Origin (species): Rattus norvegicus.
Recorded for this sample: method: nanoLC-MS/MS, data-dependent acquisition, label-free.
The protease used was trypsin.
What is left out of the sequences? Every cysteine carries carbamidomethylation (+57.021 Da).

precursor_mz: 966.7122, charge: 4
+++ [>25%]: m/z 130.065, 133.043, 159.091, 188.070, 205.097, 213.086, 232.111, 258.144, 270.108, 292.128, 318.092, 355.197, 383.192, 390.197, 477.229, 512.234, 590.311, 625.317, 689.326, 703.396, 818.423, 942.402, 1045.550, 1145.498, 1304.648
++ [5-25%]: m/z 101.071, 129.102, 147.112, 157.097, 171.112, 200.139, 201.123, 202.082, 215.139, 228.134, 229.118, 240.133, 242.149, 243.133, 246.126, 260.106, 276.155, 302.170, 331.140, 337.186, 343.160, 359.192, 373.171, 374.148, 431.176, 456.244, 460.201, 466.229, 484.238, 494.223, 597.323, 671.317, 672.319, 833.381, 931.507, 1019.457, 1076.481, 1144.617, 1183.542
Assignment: VGSTCLASGWGSITPDGLELSDDLQCVNIDLLSNEK
Chance of being right: 0.90
Could also be: nothing close
Modified residues: only the fixed ones
Elemental formula: C163H263N43O61S2
Precursor mass error: -1.1 ppm
Order taken from the database: V1-G2, S3-A7, S8-G9, S12-Q25
Labelled peaks:
101.071  immonium Q
129.102  a2
133.043  immonium C(cam)
147.112  y1
157.097  b2
159.091  immonium W
171.112  internal GL
200.139  internal NI-28
201.123  internal SI
202.082  internal SN
213.086  internal PD
215.139  internal IT
228.134  internal NI
229.118  internal DL
232.111  internal CV-28
242.149  internal LQ
243.133  internal LE
258.144  y2-18
260.106  internal CV
270.108  internal PDG
276.155  y2
302.170  internal SIT
318.092  internal SDD
331.140  internal SGW
343.160  internal NID
359.192  internal GSIT
373.171  y3-17
374.148  internal CVN
383.192  internal PDGL
390.197  y3
431.176  internal LSDD
456.244  internal NIDL
460.201  y4-17
477.229  y4
512.234  internal PDGLE
590.311  y5
625.317  internal PDGLEL
671.317  b7-18
689.326  b7
703.396  y6
818.423  y7
833.381  b9
931.507  y8
1019.457  b10
1045.550  y9
1076.481  b11
1144.617  y10
1145.498  b12-18
1304.648  y11